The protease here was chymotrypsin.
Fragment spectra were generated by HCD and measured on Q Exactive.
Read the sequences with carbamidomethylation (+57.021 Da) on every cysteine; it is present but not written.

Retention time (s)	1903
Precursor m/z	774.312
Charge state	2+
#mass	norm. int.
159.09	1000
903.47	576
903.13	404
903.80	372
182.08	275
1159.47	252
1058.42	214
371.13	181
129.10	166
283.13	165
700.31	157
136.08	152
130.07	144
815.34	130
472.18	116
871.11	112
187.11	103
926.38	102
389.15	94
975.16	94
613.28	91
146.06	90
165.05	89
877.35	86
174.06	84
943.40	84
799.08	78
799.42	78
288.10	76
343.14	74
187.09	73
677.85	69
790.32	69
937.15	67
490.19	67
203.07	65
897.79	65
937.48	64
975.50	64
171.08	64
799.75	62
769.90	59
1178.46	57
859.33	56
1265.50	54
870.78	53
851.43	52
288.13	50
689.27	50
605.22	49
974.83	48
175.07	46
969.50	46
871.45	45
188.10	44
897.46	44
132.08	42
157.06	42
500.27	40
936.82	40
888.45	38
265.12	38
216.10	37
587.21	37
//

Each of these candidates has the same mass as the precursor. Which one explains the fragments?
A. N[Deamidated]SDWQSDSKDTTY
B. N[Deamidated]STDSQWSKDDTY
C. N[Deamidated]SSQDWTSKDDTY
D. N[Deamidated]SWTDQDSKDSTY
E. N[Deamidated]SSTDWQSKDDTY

N[Deamidated]SWTDQDSKDSTY, labeled D. The counts of b and y ions that match are 4 for A, 4 for B, 4 for C, 14 for D and 4 for E.

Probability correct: 0.99
Annotated peaks:
182.08: y1
283.13: y2
613.28: y5
700.31: y6
815.34: y7
943.40: y8
1058.42: y9
1159.47: y10
203.07: b2
389.15: b3
490.19: b4
605.22: b5
1178.46: b10
1265.50: b11
265.12: y2-H2O
926.38: y8-NH3
371.13: b3-H2O
472.18: b4-H2O
587.21: b5-H2O
175.07: a2
288.13: internal WT
136.08: Imm-Y
159.09: Imm-W